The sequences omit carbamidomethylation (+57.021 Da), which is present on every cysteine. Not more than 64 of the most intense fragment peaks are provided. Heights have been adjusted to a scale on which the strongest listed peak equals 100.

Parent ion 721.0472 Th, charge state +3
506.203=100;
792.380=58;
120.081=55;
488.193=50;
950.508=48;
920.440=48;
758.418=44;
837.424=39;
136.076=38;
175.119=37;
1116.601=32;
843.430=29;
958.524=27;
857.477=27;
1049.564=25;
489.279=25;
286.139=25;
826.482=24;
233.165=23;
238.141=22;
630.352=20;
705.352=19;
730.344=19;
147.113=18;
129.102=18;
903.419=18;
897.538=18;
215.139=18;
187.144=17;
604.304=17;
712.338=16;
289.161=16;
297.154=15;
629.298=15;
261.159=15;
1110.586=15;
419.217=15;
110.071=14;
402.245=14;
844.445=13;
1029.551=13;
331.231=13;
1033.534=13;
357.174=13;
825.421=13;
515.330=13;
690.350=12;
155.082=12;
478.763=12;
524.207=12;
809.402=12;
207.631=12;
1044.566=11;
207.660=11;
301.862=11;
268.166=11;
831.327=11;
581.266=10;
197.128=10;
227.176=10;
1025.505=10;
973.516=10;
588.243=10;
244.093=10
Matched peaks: y(1) at 175.119; y(2) at 289.161; y(3) at 402.245; y(4) at 489.279; y(5) at 604.304; y(6) at 705.352; y(7) at 792.380; y(8) at 920.440; y(9) at 1033.534; b(3) at 297.154; b(6) at 629.298; b(7) at 730.344; b(8) at 843.430; y(8)-NH3 at 903.419; b(7)-H2O at 712.338; b(8)-H2O at 825.421; b(11)-H2O at 1110.586; imm(F) at 120.081
ID: PAQFGQTLLATLQSTDSLNR, confident, 99%
Modified residues: none
Elemental formula: C93H153N27O32
Precursor error: +1.1 ppm
Order not fixed by the main ion series: P1-Q3, F4-Q6, L9-T11

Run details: Protein digestion was performed with trypsin. Fragment spectra were generated by HCD and measured on Q Exactive.